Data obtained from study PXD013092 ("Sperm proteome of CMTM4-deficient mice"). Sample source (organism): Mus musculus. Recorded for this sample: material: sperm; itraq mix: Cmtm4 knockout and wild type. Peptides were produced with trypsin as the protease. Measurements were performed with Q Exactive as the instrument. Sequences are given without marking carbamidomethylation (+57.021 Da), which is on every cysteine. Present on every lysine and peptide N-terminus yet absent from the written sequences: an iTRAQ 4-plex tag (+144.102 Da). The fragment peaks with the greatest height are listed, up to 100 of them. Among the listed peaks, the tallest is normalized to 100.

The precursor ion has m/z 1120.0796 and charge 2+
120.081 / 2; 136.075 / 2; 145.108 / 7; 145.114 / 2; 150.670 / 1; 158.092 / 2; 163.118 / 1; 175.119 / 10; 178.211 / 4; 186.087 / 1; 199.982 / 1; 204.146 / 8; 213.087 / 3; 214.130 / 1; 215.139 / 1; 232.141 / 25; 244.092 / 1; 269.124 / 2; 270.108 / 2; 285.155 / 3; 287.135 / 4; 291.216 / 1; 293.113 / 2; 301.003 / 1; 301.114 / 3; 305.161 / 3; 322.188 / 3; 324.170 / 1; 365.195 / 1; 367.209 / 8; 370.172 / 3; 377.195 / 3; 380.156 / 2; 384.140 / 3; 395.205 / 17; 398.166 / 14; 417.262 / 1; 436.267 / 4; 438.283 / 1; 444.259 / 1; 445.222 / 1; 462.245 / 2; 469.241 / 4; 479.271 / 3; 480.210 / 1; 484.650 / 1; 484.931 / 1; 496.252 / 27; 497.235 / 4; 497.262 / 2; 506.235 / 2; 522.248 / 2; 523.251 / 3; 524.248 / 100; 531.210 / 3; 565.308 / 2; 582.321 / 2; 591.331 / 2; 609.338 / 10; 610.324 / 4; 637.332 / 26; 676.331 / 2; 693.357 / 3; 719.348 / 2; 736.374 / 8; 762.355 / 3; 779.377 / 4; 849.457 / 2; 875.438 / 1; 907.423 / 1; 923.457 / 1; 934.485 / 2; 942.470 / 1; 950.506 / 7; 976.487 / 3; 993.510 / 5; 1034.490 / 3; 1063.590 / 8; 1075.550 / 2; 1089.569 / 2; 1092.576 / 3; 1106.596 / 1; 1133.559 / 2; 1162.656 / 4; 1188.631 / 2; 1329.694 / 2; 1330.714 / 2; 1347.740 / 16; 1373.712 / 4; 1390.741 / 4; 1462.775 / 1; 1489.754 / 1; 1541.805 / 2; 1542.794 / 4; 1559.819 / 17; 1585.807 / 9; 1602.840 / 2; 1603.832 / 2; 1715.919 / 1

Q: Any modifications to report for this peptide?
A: Yes. Modification(s): citrullination on R16.

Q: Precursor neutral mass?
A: Result 2238.145 Da; calc: (m/z − 1.00728) × 2.

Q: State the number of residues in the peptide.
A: 18 amino acid residues.

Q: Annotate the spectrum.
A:
  175.119 y(1)
  322.188 y(2)
  479.271 y(3)
  779.377 y(6)
  993.510 y(8)
  1106.596 y(9)
  1390.741 y(12)
  1715.919 y(15)
  232.141 b(1)
  395.205 b(2)
  524.248 b(3)
  637.332 b(4)
  1034.490 b(8)
  1133.559 b(9)
  158.092 y(1)-NH3
  305.161 y(2)-NH3
  462.245 y(3)-NH3
  762.355 y(6)-NH3
  875.438 y(7)-NH3
  976.487 y(8)-NH3
  1089.569 y(9)-NH3
  1188.631 y(10)-NH3
  1373.712 y(12)-NH3
  1585.807 y(14)-NH3
  849.457 y(15)-H2O++
  377.195 b(2)-H2O
  506.235 b(3)-H2O
  1329.694 b(11)-H2O
  204.146 a(1)
  367.209 a(2)
  496.252 a(3)
  609.338 a(4)
  186.087 internal-GQ
  213.087 internal-PD
  215.139 internal-IT
  244.092 internal-NE
  269.124 internal-ER[Deamidated]-H2O
  270.108 internal-PDG
  285.155 internal-GQV
  287.135 internal-ER[Deamidated]
  293.113 internal-YE
  301.114 internal-DGQ
  398.166 internal-PDGQ
  497.235 internal-PDGQV
  610.324 internal-PDGQVI
  120.081 immonium F
  136.075 immonium Y
  145.108 tag ion

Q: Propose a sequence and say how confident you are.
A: SYELPDGQVITIGNER[Deamidated]FR
Match confidence: very likely, 85%
Lower-ranked matches: SYELPDGQVITIGN[Deamidated]ERFR (long shot, 5%)

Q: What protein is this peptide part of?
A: Actin, cytoplasmic 2 (Actg1, P63260), residues 239 to 256; number of other genes with the same peptide: 7.